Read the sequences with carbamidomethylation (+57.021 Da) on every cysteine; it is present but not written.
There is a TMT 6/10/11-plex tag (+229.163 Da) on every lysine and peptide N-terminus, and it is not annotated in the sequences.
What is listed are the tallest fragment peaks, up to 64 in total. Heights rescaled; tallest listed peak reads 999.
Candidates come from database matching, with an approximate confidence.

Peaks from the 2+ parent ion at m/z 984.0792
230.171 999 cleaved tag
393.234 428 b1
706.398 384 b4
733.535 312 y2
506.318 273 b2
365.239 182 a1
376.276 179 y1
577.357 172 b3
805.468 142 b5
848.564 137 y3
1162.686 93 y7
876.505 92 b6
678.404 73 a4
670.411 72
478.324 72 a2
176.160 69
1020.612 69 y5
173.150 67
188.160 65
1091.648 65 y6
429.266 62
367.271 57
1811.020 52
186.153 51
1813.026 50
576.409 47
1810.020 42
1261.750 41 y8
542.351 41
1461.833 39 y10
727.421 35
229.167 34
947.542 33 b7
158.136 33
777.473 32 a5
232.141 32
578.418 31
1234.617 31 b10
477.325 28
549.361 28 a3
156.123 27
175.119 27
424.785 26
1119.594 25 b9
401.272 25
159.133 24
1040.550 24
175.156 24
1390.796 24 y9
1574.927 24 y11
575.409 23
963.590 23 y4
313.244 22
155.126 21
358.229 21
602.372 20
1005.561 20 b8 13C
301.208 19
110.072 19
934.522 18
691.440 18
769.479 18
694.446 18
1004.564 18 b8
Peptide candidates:
- YLAEVAAGDDKK - 99%
Mods: only the fixed ones | Calculated mass: 1966.1344 Da | Share of listed intensity explained: 76% | Bonds covered: 11 of 11 | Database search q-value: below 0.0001 | From protein: 14-3-3 protein zeta/delta (Ywhaz, P63101) | Residues: 128-139 | Species: Mus musculus | Observed mass: 1966.144 Da
Likely also present: AGALQVCPTDSYTK/2 at m/z 985.03, with 358.229 b2 | 429.266 b3 | 477.325 y2 | 542.351 b4 | 670.411 b5 | 727.421 y4 | 769.479 b6 | 1040.550 y7

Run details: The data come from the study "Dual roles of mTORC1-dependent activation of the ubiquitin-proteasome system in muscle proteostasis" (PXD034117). Sample source (organism): Mus musculus. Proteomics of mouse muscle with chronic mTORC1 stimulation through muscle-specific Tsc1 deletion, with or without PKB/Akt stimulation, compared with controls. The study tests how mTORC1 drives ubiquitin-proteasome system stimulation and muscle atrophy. Conditions of this sample: material: skeletal muscle. Cleaved with trypsin. Run on Q Exactive HF.